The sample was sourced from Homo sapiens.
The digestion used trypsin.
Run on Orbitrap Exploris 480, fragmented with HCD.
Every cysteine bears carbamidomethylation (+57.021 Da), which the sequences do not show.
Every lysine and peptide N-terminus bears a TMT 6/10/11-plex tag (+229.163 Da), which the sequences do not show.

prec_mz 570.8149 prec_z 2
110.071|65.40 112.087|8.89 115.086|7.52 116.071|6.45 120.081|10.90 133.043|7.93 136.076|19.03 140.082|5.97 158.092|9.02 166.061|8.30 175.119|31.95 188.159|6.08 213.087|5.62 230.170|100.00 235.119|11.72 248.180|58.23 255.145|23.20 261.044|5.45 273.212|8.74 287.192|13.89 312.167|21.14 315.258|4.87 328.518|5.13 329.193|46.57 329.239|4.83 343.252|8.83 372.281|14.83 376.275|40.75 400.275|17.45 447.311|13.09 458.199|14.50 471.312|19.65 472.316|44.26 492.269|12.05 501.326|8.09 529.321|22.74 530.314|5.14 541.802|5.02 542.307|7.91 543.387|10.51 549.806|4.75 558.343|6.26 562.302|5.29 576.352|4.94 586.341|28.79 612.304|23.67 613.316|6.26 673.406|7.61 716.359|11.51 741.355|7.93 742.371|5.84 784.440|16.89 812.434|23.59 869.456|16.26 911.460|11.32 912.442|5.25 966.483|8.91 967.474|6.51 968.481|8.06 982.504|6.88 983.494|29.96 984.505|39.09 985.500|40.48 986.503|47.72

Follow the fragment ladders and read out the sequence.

The precursor, m/z 570.8149 with charge state 2+, has neutral mass 1139.615 Da.

y series | from C-terminus | start H2O + H+ (19.018):
y1 175.119: +156.101 = R
y3 329.193: +154.074 = a gap, perhaps G + P
y ion 612.304: +283.111 = a gap that this step does not resolve
y ion 741.355: +129.051 = tentatively E
Final y -> MH+: 399.27 = a gap, perhaps A + V, or G + L/I, after taking off the terminal +229.16

b-ion ladder, read starting at the N-terminus, from a single proton (1.007):
b1 287.192: +286.185 = G with the terminal +229.16
b2 400.275: +113.083 = L/I
b3 529.321: +129.046 = tentatively E
b4 586.341: +57.020 = G
b6 812.434: +226.093 = a gap, perhaps E + P
b7 869.456: +57.022 = G
Gap from the last b ion to MH+ - H2O: 253.16 = a gap, perhaps P + R

Across the two ladders, b 869.456 to the complement of y 175.119: 97.05 = P

That gives GL<gap 129.046>G<gap 226.093>GPR; these steps do not settle the rest. L is written for L/I.

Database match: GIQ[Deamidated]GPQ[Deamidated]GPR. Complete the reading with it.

Q[Deamidated] weighs 129.043, for the gap of 129.046.
PQ[Deamidated] weighs 226.095, for the gap of 226.093.
The peptide's calculated mass is 1139.614 Da.

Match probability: 0.99
Assignments: {"R-NH3 immonium": 112.087, "y(1)-NH3": 158.092, "y(1)": 175.119, "whole tag": 230.170, "y(2)-NH3": 255.145, "b(1)": 287.192, "y(3)-NH3": 312.167, "y(3)": 329.193, "a(2)": 372.281, "b(2)": 400.275, "a(3)": 501.326, "b(3)": 529.321, "a(4)": 558.343, "p-NH3(2+)": 562.302, "b(4)": 586.341, "y(6)": 612.304, "y(7)": 741.355, "a(6)": 784.440, "b(6)": 812.434, "b(7)": 869.456}